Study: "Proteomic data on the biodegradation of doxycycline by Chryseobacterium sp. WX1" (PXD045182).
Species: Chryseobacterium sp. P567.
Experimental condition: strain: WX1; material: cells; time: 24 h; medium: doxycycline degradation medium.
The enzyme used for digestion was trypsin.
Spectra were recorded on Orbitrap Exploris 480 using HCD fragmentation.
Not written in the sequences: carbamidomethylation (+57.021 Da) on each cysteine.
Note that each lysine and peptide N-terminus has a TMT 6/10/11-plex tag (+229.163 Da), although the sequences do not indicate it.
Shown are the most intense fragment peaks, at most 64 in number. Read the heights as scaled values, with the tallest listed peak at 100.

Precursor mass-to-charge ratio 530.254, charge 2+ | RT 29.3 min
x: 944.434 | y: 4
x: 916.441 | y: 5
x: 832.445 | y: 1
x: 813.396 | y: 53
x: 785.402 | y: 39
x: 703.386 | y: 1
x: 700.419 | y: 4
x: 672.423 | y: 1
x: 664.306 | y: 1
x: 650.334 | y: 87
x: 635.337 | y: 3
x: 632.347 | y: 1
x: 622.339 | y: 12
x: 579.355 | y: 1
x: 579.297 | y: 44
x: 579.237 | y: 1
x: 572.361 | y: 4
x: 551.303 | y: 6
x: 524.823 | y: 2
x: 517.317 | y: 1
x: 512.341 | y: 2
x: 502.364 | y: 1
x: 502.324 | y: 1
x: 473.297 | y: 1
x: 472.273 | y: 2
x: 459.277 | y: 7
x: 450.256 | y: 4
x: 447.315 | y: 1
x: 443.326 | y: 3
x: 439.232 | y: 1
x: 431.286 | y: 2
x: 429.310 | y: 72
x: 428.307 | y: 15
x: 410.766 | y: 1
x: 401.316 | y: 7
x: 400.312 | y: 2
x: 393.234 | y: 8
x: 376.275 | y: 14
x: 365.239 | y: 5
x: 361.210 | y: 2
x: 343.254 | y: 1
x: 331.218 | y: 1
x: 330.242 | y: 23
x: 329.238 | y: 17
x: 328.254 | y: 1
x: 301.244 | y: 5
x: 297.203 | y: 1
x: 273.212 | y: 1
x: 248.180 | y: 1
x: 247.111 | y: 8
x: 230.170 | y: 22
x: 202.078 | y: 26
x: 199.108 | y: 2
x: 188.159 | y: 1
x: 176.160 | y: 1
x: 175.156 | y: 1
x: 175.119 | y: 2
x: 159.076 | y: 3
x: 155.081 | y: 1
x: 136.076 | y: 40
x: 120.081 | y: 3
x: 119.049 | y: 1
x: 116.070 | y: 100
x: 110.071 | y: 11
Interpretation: YGEAYMP
Reliability: 98%
Modified residues: only the fixed ones | Calculated mass: 1058.4946 Da | Bonds covered: 6 of 6 | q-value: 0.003 | Neutral mass: 1058.493 Da | Specificity: one end was not made by the enzyme
Interpreted peaks: y1 = 116.070 | b4 = 650.334 | b5 = 813.396 | b3 = 579.297 | imm(Y) = 136.076 | a5 = 785.402 | tag ion = 230.170 | a4 = 622.339 | y2 = 247.111 | b1 = 393.234 | a3 = 551.303 | a6 = 916.441 | a1 = 365.239 | b2 = 450.256 | b6 = 944.434